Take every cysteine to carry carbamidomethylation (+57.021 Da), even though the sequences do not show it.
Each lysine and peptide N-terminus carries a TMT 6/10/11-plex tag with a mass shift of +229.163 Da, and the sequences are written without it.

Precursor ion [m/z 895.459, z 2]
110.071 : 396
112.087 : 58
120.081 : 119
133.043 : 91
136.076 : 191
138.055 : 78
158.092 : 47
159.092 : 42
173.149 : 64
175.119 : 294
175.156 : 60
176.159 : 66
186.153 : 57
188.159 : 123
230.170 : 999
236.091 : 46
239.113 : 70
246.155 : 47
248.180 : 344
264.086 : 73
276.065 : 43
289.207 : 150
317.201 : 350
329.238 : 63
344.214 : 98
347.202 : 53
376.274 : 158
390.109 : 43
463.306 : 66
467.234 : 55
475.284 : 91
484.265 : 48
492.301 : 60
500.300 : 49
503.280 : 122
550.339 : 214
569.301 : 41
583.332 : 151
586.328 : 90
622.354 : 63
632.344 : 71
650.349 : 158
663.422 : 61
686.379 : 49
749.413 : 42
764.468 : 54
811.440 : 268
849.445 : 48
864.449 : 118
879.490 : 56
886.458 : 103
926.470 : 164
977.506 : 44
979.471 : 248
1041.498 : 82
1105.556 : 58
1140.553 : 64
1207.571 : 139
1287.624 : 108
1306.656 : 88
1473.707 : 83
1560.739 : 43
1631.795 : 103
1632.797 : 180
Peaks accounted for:
  175.119 y1 +R
  246.155 y2 +A
  347.202 y3 +T
  484.265 y4 +H
  583.332 y5 +V
  811.440 y7 +VE
  926.470 y8 +D
  1041.498 y9 +D
  1140.553 y10 +V
  1287.624 y11 +F
  1473.707 y12 +W
  317.201 b1 +S
  503.280 b2 +W
  650.349 b3 +F
  749.413 b4 +V
  864.449 b5 +D
  979.471 b6 +D
  1207.571 b8 +VE
  1306.656 b9 +V
  158.092 y1-NH3
  467.234 y4-NH3
  632.344 b3-H2O
  289.207 a1
  475.284 a2
  622.354 a3
  886.458 precursor-H2O 2+
  239.113 int. HT
  110.071 H immonium
  112.087 R-NH3 immonium
  120.081 F immonium
  159.092 W immonium
  230.170 cleaved tag
Suggested sequence: SWFVDDVEVHTAR
Estimated confidence: near certain, 99%
PTMs: only the fixed ones
Elemental formula: C78[13C]4H121N20[15N]O24
Intensity explained: 63%
Cleavages seen: 11 of 12
Neutral mass: 1788.903 Da
Specificity: one end was not made by the enzyme
Order not fixed by the main ion series: V7-E8

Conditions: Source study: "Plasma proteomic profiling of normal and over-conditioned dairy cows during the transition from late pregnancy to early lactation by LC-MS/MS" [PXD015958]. The sample derives from Bos taurus. Sample conditions: strain: Holstein; material: blood plasma. Cleavage enzyme: trypsin. Source instrument: Q Exactive Plus.